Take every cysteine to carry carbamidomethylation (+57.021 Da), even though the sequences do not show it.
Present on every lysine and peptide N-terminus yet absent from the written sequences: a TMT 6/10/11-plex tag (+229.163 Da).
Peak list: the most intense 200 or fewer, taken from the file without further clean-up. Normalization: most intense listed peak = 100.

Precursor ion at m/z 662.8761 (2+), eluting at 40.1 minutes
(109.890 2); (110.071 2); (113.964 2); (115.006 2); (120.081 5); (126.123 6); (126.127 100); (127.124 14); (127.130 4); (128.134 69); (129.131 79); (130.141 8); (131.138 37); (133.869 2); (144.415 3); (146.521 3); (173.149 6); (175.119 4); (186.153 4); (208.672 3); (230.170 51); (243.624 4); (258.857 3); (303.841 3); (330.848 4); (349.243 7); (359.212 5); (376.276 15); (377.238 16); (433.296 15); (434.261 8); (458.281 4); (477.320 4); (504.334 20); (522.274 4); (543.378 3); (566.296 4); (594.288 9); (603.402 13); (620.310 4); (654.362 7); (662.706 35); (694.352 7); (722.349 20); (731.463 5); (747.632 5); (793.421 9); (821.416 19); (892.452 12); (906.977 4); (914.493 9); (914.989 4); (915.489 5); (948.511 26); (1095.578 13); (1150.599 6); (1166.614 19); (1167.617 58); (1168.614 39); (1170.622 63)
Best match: FGCQVAGK (0.99)
PTMs: only the fixed ones; Cleavages seen: 7 of 7; From protein: Carbohydrate kinase PfkB domain-containing protein (KHK, A0ABI7XFM4); Position in protein: 325-332; Protein's organism: Felis catus; Measured neutral mass: 1323.738 Da; Stretches of unproven order: none
Ions assigned:
y_1+	376.276
y_2+	433.296
y_3+	504.334
y_4+	603.402
y_5+	731.463
y_7+	948.511
b_1+	377.238
b_2+	434.261
b_3+	594.288
b_4+	722.349
b_5+	821.416
b_6+	892.452
a_1+	349.243
a_3+	566.296
a_4+	694.352
a_5+	793.421
p-NH3++	654.362
immonium F	120.081
cleaved tag	230.170
tag reporter	126.123
tag reporter	126.127
tag reporter	127.124
tag reporter	127.130
tag reporter	128.134
tag reporter	129.131
tag reporter	130.141
tag reporter	131.138

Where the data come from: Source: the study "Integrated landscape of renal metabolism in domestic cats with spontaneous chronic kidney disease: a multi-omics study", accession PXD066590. Origin (species): Felis catus. Recorded for this sample: material: kidney medulla. For digestion, trypsin was used. MS used: Orbitrap Fusion Lumos.